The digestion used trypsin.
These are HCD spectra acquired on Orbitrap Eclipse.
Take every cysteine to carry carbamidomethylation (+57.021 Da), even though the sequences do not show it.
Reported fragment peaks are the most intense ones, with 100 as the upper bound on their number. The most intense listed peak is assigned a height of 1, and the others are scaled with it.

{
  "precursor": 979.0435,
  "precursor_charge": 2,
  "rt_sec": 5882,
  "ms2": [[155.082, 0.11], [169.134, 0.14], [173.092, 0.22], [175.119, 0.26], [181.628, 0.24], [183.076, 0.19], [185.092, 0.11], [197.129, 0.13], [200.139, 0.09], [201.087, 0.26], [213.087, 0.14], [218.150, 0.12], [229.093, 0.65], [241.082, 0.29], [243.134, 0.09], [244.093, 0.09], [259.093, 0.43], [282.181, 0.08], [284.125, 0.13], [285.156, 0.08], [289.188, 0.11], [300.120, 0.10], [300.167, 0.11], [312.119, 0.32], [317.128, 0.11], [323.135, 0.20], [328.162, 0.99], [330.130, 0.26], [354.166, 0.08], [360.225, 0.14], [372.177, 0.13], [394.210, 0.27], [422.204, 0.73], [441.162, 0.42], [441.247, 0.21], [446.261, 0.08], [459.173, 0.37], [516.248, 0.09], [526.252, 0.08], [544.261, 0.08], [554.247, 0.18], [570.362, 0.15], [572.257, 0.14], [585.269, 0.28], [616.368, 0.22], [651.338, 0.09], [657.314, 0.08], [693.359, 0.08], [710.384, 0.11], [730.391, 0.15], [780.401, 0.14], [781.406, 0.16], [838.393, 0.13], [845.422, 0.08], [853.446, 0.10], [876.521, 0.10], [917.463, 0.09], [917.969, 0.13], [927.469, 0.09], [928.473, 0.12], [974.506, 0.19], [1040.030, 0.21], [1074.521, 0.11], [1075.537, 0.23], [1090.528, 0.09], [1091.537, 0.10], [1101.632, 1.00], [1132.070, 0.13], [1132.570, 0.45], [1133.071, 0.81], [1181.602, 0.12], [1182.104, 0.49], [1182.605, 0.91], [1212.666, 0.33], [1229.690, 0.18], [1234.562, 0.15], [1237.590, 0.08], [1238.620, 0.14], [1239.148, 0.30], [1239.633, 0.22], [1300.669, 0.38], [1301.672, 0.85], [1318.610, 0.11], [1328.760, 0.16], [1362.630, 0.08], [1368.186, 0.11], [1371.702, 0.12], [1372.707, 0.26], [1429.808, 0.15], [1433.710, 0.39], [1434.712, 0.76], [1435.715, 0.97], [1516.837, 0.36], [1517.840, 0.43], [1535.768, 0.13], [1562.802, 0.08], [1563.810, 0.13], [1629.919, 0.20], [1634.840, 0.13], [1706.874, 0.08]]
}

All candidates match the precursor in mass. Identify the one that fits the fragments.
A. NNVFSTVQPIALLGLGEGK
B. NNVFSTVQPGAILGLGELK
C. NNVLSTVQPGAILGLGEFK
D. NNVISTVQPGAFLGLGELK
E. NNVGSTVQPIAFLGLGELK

D, sequence NNVISTVQPGAFLGLGELK.

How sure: firm, 99%
Peaks accounted for: 446.261 y4, 616.368 y6, 876.521 y8, 1101.632 y11, 1229.690 y12, 1328.760 y13, 1429.808 y14, 1516.837 y15, 1629.919 y16, 229.093 b2, 328.162 b3, 441.247 b4, 1212.666 y12-17, 710.384 b7-18, 300.167 a3, 1517.840 y15 iso1
Probable co-eluting peptide: EAEEIVNAMIEAAKPVYTQDCPLAAAK, charge 3, m/z 978.16; its peaks: 201.087 b2, 218.150 y2, 289.188 y3, 330.130 b3, 360.225 y4, 459.173 b4, 570.362 y6, 572.257 b5, 730.391 y7, 845.422 y8, 1074.521 y10, 1237.590 y11, 1433.710 y13